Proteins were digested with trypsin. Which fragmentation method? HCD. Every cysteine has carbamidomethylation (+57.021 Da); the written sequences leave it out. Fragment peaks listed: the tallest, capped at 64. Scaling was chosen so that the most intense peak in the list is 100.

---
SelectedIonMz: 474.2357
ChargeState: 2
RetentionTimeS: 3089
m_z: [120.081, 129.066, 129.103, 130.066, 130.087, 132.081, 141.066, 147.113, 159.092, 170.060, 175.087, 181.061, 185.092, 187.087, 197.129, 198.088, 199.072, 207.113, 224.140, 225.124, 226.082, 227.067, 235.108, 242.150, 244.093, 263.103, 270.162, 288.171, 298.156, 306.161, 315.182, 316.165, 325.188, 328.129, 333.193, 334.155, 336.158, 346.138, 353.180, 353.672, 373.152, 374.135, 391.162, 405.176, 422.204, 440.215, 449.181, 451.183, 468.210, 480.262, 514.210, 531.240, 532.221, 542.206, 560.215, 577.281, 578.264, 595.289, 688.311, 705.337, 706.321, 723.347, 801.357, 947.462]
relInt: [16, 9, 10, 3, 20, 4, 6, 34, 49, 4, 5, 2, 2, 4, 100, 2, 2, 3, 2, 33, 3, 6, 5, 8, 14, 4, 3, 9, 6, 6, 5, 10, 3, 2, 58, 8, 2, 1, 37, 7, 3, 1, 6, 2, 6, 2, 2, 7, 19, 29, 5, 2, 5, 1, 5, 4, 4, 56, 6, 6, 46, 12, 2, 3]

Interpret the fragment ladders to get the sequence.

Precursor m/z 474.2357 at 2+ works out to 946.457 Da neutral mass.

Series: y; read from: C-terminus; start: water plus a proton (19.018):
y1 147.113: +128.095 = K
y2 333.193: +186.080 = W
y3 480.262: +147.069 = F
y4 595.289: +115.027 = D
y5 723.347: +128.058 = Q
Between the last y ion and the whole peptide (MH+): 224.12 = a gap, not read here

Reading from the N-terminal end, the b series starts at a proton (1.007):
b 225.124: +224.117 = a gap, not read here
b 353.180: +128.056 = Q
b 468.210: +115.030 = D
b 801.357: +333.147 = maybe F + W; order not shown
From the last b ion up to MH+ less water: 128.10 = K

Result: [224.117]QDFWK, incomplete where a mass is shown.

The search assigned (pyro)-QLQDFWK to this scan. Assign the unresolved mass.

224.117: (pyro)-QL, 224.116 by calculation
The whole peptide comes to 946.455 Da, against 946.457 measured.

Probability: 0.99
Marked peaks:
a2: 197.129
y2: 333.193
y4: 595.289
immonium W: 159.092
y5-NH3: 706.321
b3: 353.180
y1: 147.113
b2: 225.124
y3: 480.262
y1-NH3: 130.087
b4: 468.210
immonium F: 120.081
internal QD: 244.093
y5: 723.347
y1-H2O: 129.103
y2-NH3: 316.165
internal FW: 334.155
internal LQ: 242.150
b4-NH3: 451.183
internal FW-CO: 306.161
y5-H2O: 705.337
internal QDF: 391.162
y2-H2O: 315.182
internal DF-CO: 235.108
internal DF: 263.103
y4-NH3: 578.264
y4-H2O: 577.281
a3: 325.188
b2-H2O: 207.113
prec: 947.462
b6: 801.357
internal DFW: 449.181
a4: 440.215
b3-NH3: 336.158